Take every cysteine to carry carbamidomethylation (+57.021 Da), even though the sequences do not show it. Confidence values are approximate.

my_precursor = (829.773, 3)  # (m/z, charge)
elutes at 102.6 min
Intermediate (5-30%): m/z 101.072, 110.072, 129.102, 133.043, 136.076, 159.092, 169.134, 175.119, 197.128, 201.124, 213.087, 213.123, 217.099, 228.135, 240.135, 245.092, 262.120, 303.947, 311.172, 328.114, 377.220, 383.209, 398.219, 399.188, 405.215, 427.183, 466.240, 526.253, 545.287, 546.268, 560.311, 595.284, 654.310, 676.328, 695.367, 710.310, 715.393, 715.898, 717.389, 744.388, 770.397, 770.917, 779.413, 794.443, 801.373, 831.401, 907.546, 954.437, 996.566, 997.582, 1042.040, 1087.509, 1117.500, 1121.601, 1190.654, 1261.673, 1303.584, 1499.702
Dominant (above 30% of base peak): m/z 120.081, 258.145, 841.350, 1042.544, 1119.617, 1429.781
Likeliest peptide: SGLFPDDVVQPAAAPDLSFSLGKR - probable
Modifications: none
Explained intensity: 60%
Cleavages seen: 11 of 23
Species: Mus musculus
Precursor neutral mass: 2486.297 Da
Residues whose order the peaks leave open: S1-L3, P5-V8, P11-A12, P15-D16, S18-K23
Assigned peaks: imm. Q 101.072, imm. F 120.081, y1 175.119, LS internal 201.124, PD internal 213.087, VQ internal 228.135, b3-H2O 240.135, b3 258.145, PAAA internal 311.172, PDD internal 328.114, a4 377.220, b4 405.215, PDDV internal 427.183, PDDVV internal 526.253, y10 2+ 560.311, PDDVVQ internal 654.310, y14 2+ 715.393, y14 2+ iso1 715.898, y15-NH3 2+ 770.917, y15 2+ 779.413, y7 794.443, b8 831.401, y8 907.546, y20 2+ 1042.040, y20 2+ iso1 1042.544, y10 1119.617, y11 1190.654, y12 1261.673, y14 1429.781
Probably co-isolated: FNQTYQLAHGTAEEKVPVWYIMDEFGSR [z=4] - b2 262.120, y4 466.240, y5 595.284, y6 710.310, y7 841.350, y8 954.437, y9 1117.500, y10 1303.584, y12 1499.702

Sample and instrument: The sample material stems from Mus musculus. Protein digestion was performed with trypsin. The mass spectrometer used was Q Exactive HF-X, with HCD as the fragmentation method.